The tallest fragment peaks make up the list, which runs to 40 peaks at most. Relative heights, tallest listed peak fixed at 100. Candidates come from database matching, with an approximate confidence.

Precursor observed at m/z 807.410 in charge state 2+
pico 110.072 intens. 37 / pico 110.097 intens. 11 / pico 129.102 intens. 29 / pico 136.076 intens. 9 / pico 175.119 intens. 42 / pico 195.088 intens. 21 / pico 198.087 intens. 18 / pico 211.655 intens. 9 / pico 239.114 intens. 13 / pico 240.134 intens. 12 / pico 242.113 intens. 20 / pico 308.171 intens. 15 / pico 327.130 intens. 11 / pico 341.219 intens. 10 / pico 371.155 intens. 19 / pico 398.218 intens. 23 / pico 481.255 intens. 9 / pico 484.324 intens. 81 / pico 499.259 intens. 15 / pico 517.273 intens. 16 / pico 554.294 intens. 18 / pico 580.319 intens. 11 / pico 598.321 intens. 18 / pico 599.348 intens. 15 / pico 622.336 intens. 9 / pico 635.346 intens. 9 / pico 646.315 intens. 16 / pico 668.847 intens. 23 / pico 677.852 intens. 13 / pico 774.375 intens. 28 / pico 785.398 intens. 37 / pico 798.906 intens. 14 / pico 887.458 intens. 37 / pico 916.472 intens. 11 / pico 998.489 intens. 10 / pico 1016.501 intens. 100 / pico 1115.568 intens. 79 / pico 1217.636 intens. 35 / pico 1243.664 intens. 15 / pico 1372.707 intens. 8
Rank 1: (+26)-TNEKVELQELNDR (85%)
Theoretical neutral mass: 1612.8057 Da
Cleavages seen: 9 of 12
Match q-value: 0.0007
Precursor neutral mass: 1612.805 Da
Order taken from the database: T1-N2, L10-D12
Ions assigned: {"y1": 175.119, "y4": 517.273, "y5": 646.315, "y6": 774.375, "y7": 887.458, "y8": 1016.501, "y9": 1115.568, "y10": 1243.664, "y10++": 622.336, "y11": 1372.707, "b2": 242.113, "b3": 371.155, "b5": 598.321, "y4-H2O": 499.259, "y8-H2O": 998.489, "y11-H2O++": 677.852}

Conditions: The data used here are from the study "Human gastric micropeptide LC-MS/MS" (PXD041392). Source species: Homo sapiens. Sample conditions: extract: 3-10 kDa ultrafiltration fraction. The protein sample was treated with trypsin for digestion. These are HCD spectra acquired on Orbitrap Fusion Lumos.